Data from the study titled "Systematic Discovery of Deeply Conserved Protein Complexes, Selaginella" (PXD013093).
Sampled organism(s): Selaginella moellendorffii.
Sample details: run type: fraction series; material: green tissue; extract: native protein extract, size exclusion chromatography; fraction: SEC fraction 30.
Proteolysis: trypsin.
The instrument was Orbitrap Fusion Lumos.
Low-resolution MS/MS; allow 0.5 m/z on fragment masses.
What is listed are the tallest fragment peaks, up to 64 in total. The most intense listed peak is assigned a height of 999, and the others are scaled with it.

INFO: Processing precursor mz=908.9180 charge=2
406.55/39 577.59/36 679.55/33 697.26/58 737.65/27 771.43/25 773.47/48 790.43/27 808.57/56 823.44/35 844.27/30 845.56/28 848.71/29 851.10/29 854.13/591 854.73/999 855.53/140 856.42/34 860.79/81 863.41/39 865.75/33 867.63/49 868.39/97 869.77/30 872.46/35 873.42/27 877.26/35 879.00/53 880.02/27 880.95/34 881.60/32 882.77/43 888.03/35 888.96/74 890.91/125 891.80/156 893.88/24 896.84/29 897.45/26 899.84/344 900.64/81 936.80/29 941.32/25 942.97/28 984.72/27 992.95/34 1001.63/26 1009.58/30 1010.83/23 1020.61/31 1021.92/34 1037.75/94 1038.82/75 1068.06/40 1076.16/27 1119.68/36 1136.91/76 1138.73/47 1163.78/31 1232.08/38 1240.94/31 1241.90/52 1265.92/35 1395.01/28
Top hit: YDSWEVTQESSVSATK (prob. 90%)
Monoisotopic mass: 1815.8163 Da
Backbone bonds with an ion: 7 of 15
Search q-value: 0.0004
Ions assigned:
899.84	parent-H2O++
1037.75	y10
1136.91	y11
1038.82	y10 M+1
808.57	y8
1138.73	b9
406.55	y4
1119.68	y11-NH3
1265.92	y12
679.55	y7
881.60	b7
1020.61	y10-NH3
1009.58	b8
936.80	y9